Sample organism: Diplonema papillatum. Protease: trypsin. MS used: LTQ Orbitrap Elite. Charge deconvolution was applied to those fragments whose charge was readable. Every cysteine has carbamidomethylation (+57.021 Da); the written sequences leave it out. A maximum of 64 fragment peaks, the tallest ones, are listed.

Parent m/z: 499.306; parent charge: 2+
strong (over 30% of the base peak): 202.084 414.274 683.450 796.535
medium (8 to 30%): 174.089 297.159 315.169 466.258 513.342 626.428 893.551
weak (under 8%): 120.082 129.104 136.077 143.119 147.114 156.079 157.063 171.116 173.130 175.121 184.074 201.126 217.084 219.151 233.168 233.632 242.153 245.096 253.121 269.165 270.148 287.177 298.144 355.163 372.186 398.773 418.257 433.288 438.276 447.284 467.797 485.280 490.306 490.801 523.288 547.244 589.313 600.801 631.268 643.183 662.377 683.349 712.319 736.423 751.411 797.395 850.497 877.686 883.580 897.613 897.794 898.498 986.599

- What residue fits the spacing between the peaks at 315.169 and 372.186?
  Difference 57.017, in line with glycine (G) (residue mass 57.021).

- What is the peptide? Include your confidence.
  NSLGIVPGIK - 99%

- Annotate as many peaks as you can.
  147.114 (y1); 414.274 (y4); 513.342 (y5); 626.428 (y6); 683.450 (y7); 796.535 (y8); 398.773 (y8²⁺); 202.084 (b2); 315.169 (b3); 372.186 (b4); 485.280 (b5); 129.104 (y1-H2O); 184.074 (b2-H2O); 297.159 (b3-H2O); 298.144 (b3-NH3); 355.163 (b4-NH3); 174.089 (a2); 287.177 (a3); 490.306 (precursor-H2O²⁺); 143.119 (int. LG-CO); 171.116 (int. LG); 173.130 (int. SL-CO); 201.126 (int. SL)

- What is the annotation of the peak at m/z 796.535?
  mz=796.535; ion=y8; description=the last 8 residues (LGIVPGIK), charge 1+

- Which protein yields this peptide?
  Fructose-bisphosphate aldolase (ald, E0D6T1), residues 108 to 117.